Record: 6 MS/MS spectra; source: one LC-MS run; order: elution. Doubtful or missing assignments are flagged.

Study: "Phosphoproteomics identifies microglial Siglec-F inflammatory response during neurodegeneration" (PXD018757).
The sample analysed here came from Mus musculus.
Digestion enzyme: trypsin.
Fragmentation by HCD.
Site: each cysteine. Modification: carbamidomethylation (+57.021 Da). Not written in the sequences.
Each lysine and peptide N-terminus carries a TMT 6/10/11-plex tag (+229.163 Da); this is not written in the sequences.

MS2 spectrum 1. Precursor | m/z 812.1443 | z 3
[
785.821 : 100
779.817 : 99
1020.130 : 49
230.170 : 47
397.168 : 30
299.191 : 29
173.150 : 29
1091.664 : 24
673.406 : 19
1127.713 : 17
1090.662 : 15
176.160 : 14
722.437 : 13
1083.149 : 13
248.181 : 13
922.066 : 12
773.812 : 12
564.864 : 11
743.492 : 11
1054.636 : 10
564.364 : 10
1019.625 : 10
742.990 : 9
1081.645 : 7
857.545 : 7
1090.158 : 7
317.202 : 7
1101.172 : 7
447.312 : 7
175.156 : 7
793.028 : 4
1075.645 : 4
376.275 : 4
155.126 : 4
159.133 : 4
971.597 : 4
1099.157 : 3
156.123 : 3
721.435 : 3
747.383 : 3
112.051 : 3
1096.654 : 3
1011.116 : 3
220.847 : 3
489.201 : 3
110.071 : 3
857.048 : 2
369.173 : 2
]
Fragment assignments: whole tag = 230.170, a1 = 369.173, y1 = 376.275, b1 = 397.168, y2 = 447.312, y6^2 = 564.364, y6^2 M+1 = 564.864, y4 = 673.406, y7^2 = 742.990, y7^2 M+1 = 743.492, y9^2 = 857.048, y12-NH3^2 = 1011.116, y12^2 = 1019.625, y6 = 1127.713
Peptide: S(+79.97)PVEEVKPKPEAK
Conf.: 0.99

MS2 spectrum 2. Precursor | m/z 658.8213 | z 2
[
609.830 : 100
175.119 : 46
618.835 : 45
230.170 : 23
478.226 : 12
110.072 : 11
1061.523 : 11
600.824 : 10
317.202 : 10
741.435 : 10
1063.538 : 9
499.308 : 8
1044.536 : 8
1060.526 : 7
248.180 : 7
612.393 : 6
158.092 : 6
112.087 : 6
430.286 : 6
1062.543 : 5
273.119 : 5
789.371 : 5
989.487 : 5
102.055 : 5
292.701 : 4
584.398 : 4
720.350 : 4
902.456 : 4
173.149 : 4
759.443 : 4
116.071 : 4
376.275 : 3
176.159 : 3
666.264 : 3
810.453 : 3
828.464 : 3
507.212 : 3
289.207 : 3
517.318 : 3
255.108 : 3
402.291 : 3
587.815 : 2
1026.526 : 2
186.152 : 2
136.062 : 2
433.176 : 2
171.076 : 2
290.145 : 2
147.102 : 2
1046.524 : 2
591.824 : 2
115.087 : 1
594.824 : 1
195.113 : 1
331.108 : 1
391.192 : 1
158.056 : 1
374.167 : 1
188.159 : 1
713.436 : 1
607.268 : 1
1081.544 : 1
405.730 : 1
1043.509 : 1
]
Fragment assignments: Imm-E = 102.055, Imm-R-NH3 = 112.087, y1-NH3 = 158.092, y1 = 175.119, whole tag = 230.170, y2-NH3 = 273.119, a1 = 289.207, y2 = 290.145, b1 = 317.202, y3-NH3 = 374.167, y3 = 391.192, a2 = 402.291, b2 = 430.286, y4 = 478.226, b3-H3PO4 = 499.308, y5 = 607.268, parent-H3PO4^2 = 609.830, b4-H3PO4 = 612.393, y6 = 720.350, b5-H3PO4 = 741.435, y7-H3PO4 = 789.371, b6-H3PO4 = 828.464, y8-H3PO4 = 902.456, b8-H3PO4 = 1044.536
Peptide: SLS(+79.97)LESTDR
Conf.: 0.99

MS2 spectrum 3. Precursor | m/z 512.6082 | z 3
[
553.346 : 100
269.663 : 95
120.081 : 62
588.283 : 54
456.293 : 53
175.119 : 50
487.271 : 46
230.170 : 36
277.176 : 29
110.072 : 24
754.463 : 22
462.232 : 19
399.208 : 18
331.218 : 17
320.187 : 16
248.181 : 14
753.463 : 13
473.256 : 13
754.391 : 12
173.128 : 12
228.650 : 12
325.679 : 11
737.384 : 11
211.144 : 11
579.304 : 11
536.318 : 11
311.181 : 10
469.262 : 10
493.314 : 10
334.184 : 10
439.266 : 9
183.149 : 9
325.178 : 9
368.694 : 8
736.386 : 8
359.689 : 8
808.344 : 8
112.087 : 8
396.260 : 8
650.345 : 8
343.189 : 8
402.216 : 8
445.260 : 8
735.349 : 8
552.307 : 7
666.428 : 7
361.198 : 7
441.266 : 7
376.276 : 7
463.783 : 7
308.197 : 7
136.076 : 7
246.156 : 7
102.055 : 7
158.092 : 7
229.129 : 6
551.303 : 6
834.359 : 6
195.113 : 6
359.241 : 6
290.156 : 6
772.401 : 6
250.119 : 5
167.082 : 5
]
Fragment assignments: Imm-R-NH3 = 112.087, y1-NH3 = 158.092, y1 = 175.119, y4^2 = 228.650, y2-NH3 = 229.129, whole tag = 230.170, y2 = 246.156, y5^2 = 277.176, int(LPP) = 308.197, b1 = 331.218, y3 = 359.241, y4-NH3 = 439.266, y4 = 456.293, b3-H3PO4 = 487.271, y5-NH3 = 536.318, y5 = 553.346, y6 = 666.428, y7 = 753.463, b6-H3PO4 = 772.401
Peptide: TSS(+79.97)PTSLPPLAR
Conf.: 0.70
Close rivals: TS(+79.97)SPTSLPPLAR [0.25]

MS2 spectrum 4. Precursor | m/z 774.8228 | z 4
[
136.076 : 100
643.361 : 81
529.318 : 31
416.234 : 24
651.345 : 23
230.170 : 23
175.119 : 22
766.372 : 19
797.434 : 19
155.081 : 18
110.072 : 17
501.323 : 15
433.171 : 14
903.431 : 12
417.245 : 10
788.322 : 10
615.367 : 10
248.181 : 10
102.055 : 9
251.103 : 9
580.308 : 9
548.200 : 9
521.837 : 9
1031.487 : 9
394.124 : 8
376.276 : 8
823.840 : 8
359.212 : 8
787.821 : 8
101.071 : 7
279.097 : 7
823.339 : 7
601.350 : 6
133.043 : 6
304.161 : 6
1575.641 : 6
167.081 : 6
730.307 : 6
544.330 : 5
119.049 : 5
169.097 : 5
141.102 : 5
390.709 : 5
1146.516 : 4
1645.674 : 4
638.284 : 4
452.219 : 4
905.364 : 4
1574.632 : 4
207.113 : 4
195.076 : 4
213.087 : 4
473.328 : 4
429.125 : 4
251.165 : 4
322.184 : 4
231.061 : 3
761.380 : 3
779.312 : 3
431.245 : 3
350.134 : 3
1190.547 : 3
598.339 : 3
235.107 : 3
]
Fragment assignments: Imm-Q = 101.071, Imm-E = 102.055, Imm-H = 110.072, Imm-Y = 136.076, int(PG) = 155.081, y1 = 175.119, int(YA-CO) = 207.113, whole tag = 230.170, int(DD) = 231.061, int(YA) = 235.107, int(YD-CO) = 251.103, int(YD) = 279.097, y2 = 304.161, int(DYA) = 350.134, b1 = 359.212, int(YDD) = 394.124, b2 = 416.234, y3 = 417.245, int(PGYD) = 433.171, y7^2 = 452.219, a3 = 501.323, b3 = 529.318, int(PGYDD) = 548.200, y4 = 580.308, a4 = 615.367, y10^2 = 638.284, b4 = 643.361, y5 = 651.345, y12-H3PO4^2 = 730.307, y6 = 766.372, y13-H3PO4^2 = 787.821, y13-H3PO4^2 M+1 = 788.322, b6 = 797.434, y14-H3PO4^2 = 823.339, y14-H3PO4^2 M+1 = 823.840, y7 = 903.431, y8 = 1031.487, y9 = 1146.516, b9 = 1190.547, y13-H3PO4 = 1574.632, y13-H3PO4 M+1 = 1575.641, y14-H3PO4 = 1645.674
Peptide: EGINPGYDDYADS(+79.97)DEDQHDAYLER
Conf.: 0.99

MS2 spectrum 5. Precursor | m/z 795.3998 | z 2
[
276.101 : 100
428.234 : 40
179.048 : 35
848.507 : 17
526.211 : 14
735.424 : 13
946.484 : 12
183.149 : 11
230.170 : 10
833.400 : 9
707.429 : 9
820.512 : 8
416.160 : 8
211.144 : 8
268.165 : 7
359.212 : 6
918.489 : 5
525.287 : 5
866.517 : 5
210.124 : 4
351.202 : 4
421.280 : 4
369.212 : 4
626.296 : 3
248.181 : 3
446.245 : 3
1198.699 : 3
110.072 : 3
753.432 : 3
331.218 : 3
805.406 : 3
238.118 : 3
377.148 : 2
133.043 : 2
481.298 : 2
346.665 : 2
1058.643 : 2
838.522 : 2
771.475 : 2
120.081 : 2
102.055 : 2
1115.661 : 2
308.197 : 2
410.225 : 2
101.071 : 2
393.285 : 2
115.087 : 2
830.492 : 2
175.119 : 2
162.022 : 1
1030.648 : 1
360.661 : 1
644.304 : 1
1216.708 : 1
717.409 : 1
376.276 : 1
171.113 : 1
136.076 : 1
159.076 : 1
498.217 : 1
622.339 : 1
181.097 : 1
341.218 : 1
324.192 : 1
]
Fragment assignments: Imm-E = 102.055, Imm-C(cam) = 133.043, int(GT) = 159.076, int(LG) = 171.113, y1 = 179.048, int(PL-CO) = 183.149, int(PL) = 211.144, whole tag = 230.170, int(PLG) = 268.165, y2 = 276.101, int(PPL) = 308.197, a1 = 331.218, b1 = 359.212, int(PLGT) = 369.212, y3 = 377.148, y4-H2O = 416.160, int(PPLL) = 421.280, b2-H3PO4 = 428.234, a2 = 498.217, b3-H3PO4 = 525.287, b2 = 526.211, b4-H3PO4 = 622.339, y6-H2O = 626.296, y6 = 644.304, b5-H3PO4 = 735.424, a5 = 805.406, b5 = 833.400, b6-H3PO4 = 848.507, a6 = 918.489, b6 = 946.484, b8-H3PO4 = 1058.643, b9-H3PO4 = 1115.661, b10-H3PO4 = 1216.708
Peptide: ES(+79.97)PPLLPLGTPC
Conf.: 0.99

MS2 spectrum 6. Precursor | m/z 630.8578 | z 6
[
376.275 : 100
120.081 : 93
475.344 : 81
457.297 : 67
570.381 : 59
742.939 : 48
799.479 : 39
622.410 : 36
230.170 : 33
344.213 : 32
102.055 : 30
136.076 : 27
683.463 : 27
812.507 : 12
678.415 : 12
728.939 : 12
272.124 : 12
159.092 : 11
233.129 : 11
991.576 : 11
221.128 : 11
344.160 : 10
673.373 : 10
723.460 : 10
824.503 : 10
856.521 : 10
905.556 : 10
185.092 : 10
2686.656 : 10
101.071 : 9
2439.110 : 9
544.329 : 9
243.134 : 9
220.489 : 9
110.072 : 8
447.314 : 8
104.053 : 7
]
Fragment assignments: Imm-Q = 101.071, Imm-E = 102.055, Imm-F = 120.081, Imm-Y = 136.076, whole tag = 230.170, int(LE) = 243.134, int(VGD) = 272.124, b1 = 344.213, y1 = 376.275, b2 = 457.297, y2 = 475.344, int(EGK) = 544.329, b3 = 570.381, y3 = 622.410, int(EEGK) = 673.373, b8^2 = 678.415, b4 = 683.463, y4 = 723.460, b9^2 = 742.939, b10^2 = 799.479, b5 = 812.507, y5 = 824.503, b12^2 = 905.556, b14^2 = 991.576
Peptide: NIILEEGKEILVGDVGQTVDDPYTTFVK
Conf.: 0.99